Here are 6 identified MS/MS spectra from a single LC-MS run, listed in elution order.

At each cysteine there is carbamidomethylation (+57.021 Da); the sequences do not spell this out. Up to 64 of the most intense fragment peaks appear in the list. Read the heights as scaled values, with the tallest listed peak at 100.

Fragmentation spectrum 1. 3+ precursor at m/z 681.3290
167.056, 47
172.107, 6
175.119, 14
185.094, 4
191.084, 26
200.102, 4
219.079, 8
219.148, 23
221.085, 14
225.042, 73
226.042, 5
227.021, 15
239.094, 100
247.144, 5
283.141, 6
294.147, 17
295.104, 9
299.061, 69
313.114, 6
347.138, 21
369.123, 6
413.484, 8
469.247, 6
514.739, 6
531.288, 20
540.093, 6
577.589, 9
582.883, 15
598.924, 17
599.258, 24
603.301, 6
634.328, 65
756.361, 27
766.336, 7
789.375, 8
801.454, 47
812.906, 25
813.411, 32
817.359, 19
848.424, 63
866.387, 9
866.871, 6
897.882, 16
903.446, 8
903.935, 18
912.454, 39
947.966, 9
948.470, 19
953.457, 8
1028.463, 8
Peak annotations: y1 = 175.119; a2 = 191.084; b2 = 219.079; b3-CH4SO = 283.141; b3 = 347.138; y4 = 531.288; y10^2+ = 634.328; y13^2+ = 812.906; y13^2+ M+1 = 813.411; y14^2+ = 848.424; y15-H2O^2+ = 903.446; y15-NH3^2+ = 903.935; y15^2+ = 912.454; y16^2+ = 947.966; y16^2+ M+1 = 948.470
Plausible peptides: {"M(ox)AQALEDLRSQHDEQVR": 0.90}
Intensity explained: 36% | Order not shown by the fragments: L5-D7, L8-D13, E14-V16

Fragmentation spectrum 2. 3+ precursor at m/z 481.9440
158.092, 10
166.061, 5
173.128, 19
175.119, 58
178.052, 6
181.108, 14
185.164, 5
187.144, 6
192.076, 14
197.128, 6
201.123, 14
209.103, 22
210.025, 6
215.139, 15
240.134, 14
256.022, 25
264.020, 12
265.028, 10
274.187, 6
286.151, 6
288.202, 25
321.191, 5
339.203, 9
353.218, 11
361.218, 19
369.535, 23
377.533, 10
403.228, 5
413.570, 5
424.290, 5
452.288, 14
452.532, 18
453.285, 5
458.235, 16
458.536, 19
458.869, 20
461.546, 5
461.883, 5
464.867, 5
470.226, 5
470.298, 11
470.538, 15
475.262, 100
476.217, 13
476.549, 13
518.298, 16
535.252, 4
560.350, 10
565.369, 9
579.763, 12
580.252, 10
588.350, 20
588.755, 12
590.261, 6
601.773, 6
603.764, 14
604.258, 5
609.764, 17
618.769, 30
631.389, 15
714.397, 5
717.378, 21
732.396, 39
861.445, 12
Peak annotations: y1-NH3 = 158.092; y1 = 175.119; b2-H2O = 240.134; y2 = 274.187; b3-H2O = 339.203; y3 = 361.218; b4-H2O = 452.288; y4-NH3 = 458.235; b4 = 470.298; y4 = 475.262; b5-H2O = 565.369; y5 = 588.350; y7-H2O = 714.397; y7 = 732.396; y8 = 861.445
Plausible peptides: {"EKVLIEGSINSVR": 0.99}
Intensity explained: 37% | Order not shown by the fragments: E1-L4, G7-S8

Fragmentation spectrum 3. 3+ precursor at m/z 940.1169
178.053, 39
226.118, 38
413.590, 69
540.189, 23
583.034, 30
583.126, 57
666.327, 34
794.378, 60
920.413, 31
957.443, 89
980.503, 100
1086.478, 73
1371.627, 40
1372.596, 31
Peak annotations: int. PQ = 226.118; y6 = 666.327; y7 = 794.378; y8 = 957.443; b9 = 980.503; y9 = 1086.478; y12 = 1371.627
Plausible peptides: {"KTTTYTQGVPQNQGDLEYQMSTTAR": 0.90}
Intensity explained: 61% | Order not shown by the fragments: K1-V9, P10-Q13, G14-L16, M20-R25

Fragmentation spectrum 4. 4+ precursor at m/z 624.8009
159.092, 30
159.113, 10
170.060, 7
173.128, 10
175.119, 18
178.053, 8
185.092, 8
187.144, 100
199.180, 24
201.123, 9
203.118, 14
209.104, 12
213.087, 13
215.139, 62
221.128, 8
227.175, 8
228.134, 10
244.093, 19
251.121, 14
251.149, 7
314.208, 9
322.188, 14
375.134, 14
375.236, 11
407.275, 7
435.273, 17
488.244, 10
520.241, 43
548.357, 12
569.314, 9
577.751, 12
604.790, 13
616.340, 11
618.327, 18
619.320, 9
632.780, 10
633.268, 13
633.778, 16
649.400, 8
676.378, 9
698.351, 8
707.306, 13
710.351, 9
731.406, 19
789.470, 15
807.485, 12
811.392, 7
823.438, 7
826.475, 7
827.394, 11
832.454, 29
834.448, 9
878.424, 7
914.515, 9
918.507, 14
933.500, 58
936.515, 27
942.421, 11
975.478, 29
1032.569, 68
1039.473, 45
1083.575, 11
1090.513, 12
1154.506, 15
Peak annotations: a2 = 199.180; b2 = 227.175; int. LAH = 322.188; int. MQD = 375.134; a4 = 407.275; b4 = 435.273; y8-CH4SO^2+ = 488.244; y8^2+ = 520.241; b5 = 548.357; y4 = 569.314; y9^2+ = 577.751; y10-H2O^2+ = 632.780; y10-NH3^2+ = 633.268; b6 = 649.400; y5 = 698.351; y11^2+ = 707.306; b8-H2O = 789.470; b8 = 807.485; y6 = 827.394; y7-CH4SO = 878.424; b9-H2O = 918.507; b9 = 936.515; y7 = 942.421; y8-CH4SO = 975.478; y8 = 1039.473; b10 = 1083.575; y9 = 1154.506
Plausible peptides: {"ILAHLTGTEFMQDPDEEFM(ox)KK": 0.99}
Intensity explained: 38% | Order not shown by the fragments: A3-H4, G7-T8, M11-Q12, F18-K21
Likely also present: TIVTTLQDSIR (2+, m/z 623.85): y1 = 175.119; b2 = 215.139; b3 = 314.208; y3 = 375.236; y6 = 731.406; y7 = 832.454; y8 = 933.500; y9 = 1032.569

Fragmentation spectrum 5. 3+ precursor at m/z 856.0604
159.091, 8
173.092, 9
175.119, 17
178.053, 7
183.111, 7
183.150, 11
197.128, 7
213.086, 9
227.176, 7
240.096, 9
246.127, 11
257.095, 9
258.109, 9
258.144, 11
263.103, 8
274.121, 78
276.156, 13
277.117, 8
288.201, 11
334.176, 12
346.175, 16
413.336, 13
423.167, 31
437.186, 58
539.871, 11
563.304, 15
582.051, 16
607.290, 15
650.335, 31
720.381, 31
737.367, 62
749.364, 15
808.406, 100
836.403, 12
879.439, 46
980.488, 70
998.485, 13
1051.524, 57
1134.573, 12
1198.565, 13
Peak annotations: int. AT = 173.092; int. EQ-H2O = 240.096; a2 = 246.127; int. EQ = 258.109; y2-H2O = 258.144; int. DF = 263.103; b2 = 274.121; y2 = 276.156; int. FE = 277.117; int. YVA = 334.176; int. CYV = 423.167; b3 = 437.186; y5 = 563.304; b5 = 607.290; y6 = 650.335; b6 = 720.381; y7 = 737.367; y8 = 808.406; y9 = 879.439; y10 = 980.488; y11 = 1051.524; y12 = 1198.565
Plausible peptides: {"LCYVALDFEQEM(ox)ATAASSSSLEK": 0.99}
Intensity explained: 77% | Order not shown by the fragments: L1-C2, V4-A5, D7-E11, S19-L21, E22-K23

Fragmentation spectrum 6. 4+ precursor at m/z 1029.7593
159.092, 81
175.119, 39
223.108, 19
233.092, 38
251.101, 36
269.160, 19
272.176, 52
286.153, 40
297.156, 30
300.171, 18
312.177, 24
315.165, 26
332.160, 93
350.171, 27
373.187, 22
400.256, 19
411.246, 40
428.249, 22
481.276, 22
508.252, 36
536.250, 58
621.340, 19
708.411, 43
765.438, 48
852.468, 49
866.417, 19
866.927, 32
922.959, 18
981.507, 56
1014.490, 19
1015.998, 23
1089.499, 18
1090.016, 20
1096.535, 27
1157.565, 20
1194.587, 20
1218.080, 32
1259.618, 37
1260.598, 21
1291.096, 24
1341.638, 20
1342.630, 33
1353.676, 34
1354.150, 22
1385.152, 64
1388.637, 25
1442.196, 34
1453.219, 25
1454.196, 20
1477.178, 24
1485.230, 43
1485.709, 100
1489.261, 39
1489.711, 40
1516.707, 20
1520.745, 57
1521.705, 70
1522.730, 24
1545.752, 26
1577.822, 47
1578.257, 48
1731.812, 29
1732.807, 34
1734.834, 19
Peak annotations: immonium W = 159.092; y1 = 175.119; a2 = 223.108; b2-H2O = 233.092; b2 = 251.101; int. WI-CO = 272.176; int. VW = 286.153; int. WI = 300.171; y2 = 312.177; int. IGGS = 315.165; b3-H2O = 332.160; b3 = 350.171; int. SVW = 373.187; y3 = 411.246; a4 = 508.252; b4 = 536.250; y6 = 708.411; y7 = 765.438; y8 = 852.468; y15^2+ = 866.417; y16^2+ = 922.959; y9 = 981.507; y17^2+ = 1015.998; y18^2+ = 1089.499; y10 = 1096.535; y11 = 1259.618; y21^2+ = 1291.096; y22^2+ = 1341.638; y23^2+ = 1385.152; y12 = 1388.637; y25^2+ = 1485.230; y13 = 1516.707; y26^2+ = 1520.745; y15 = 1731.812; y15 M+1 = 1732.807
Plausible peptides: {"YSVWIGGSILASLSTFQQM(ox)WISKQEYDESGPSIVHR": 0.99}
Intensity explained: 59% | Order not shown by the fragments: Y1-S2, I5-L10, S12-L13, F16-Q18, S22-K23, P31-I33

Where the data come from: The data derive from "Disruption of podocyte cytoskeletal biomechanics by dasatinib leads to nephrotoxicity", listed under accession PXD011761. The biological material was derived from Mus musculus. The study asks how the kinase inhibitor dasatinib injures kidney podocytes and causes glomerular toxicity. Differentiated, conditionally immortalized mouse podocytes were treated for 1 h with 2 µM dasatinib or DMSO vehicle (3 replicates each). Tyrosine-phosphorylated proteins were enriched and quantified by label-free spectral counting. The enzyme used for digestion was trypsin. Instrument = Q Exactive.